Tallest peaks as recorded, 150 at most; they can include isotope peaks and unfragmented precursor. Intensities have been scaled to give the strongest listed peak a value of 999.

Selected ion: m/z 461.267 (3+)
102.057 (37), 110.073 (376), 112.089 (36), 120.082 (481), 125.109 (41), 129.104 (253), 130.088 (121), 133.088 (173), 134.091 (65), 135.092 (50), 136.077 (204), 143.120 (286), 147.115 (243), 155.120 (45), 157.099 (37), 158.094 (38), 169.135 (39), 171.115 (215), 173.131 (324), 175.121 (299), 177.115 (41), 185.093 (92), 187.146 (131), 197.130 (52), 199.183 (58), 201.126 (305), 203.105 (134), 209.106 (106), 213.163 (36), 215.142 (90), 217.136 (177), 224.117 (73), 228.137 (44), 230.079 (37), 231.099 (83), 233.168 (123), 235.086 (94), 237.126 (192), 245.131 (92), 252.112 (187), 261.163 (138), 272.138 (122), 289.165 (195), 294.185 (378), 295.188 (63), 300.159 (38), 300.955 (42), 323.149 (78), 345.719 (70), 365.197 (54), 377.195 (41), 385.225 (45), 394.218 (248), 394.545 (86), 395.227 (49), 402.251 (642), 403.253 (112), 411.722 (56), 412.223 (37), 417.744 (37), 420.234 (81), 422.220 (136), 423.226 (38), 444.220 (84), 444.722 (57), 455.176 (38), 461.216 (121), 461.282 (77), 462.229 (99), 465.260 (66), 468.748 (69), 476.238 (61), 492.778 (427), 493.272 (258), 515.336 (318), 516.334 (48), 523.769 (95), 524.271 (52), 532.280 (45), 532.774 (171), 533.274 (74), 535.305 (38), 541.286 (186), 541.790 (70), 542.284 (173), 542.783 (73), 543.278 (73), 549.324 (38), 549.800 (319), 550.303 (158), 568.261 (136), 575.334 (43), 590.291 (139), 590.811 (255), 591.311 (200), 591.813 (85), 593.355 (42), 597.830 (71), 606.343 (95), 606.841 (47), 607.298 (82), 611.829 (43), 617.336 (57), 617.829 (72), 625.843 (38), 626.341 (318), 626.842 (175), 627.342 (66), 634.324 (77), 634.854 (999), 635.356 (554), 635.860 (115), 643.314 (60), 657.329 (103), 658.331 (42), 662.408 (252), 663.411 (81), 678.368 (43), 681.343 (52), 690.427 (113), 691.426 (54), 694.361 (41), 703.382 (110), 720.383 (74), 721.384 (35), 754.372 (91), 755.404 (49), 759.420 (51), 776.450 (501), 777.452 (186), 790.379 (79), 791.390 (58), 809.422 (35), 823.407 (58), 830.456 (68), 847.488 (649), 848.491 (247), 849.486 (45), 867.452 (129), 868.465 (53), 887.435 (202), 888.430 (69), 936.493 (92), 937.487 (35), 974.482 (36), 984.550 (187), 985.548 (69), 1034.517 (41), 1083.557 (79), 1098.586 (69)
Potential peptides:
1. IGINHANFLINR, 99%
Modifications: none
Monoisotopic mass: 1380.7626 Da
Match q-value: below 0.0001
Order taken from the database: none
Fragment annotation: [(110.073, "immonium H"), (112.089, "immonium R-NH3"), (120.082, "immonium F"), (143.120, "a2"), (158.094, "y1-NH3"), (171.115, "b2"), (175.121, "y1"), (209.106, "internal HA"), (224.117, "internal NH-CO"), (228.137, "internal IN"), (233.168, "internal FL-CO"), (252.112, "internal NH"), (261.163, "internal FL"), (272.138, "y2-NH3"), (289.165, "y2"), (323.149, "internal NHA"), (365.197, "internal INH"), (385.225, "y3-NH3"), (402.251, "y3"), (403.253, "y3 M+1"), (422.220, "internal GINH"), (423.226, "internal GINH M+1"), (492.778, "y8²⁺"), (515.336, "y4"), (516.334, "y4 M+1"), (535.305, "b5"), (541.286, "y9-NH3²⁺"), (541.790, "y9-NH3²⁺ M+1"), (549.800, "y9²⁺"), (550.303, "y9²⁺ M+1"), (597.830, "y10-NH3²⁺"), (606.343, "b6"), (626.341, "y11-NH3²⁺"), (626.842, "y11-NH3²⁺ M+1"), (627.342, "y11-NH3²⁺ M+2"), (634.854, "y11²⁺"), (635.356, "y11²⁺ M+1"), (635.860, "y11²⁺ M+2"), (662.408, "y5"), (663.411, "y5 M+1"), (720.383, "b7"), (721.384, "b7 M+1"), (759.420, "y6-NH3"), (776.450, "y6"), (777.452, "y6 M+1"), (830.456, "y7-NH3"), (847.488, "y7"), (848.491, "y7 M+1"), (867.452, "b8"), (984.550, "y8"), (985.548, "y8 M+1"), (1098.586, "y9")]
Probably mixed in: LSPFLEREDFK, 3+, precursor 460.91. Ions: y1 147.115, b2 201.126, y2 294.185, y5 694.361, y6 823.407, y7 936.493, y8 1083.557

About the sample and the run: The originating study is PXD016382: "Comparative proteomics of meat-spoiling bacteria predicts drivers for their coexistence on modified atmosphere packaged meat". Proteolytic enzyme: trypsin. Fragmentation by HCD; spectra measured on Q Exactive HF-X.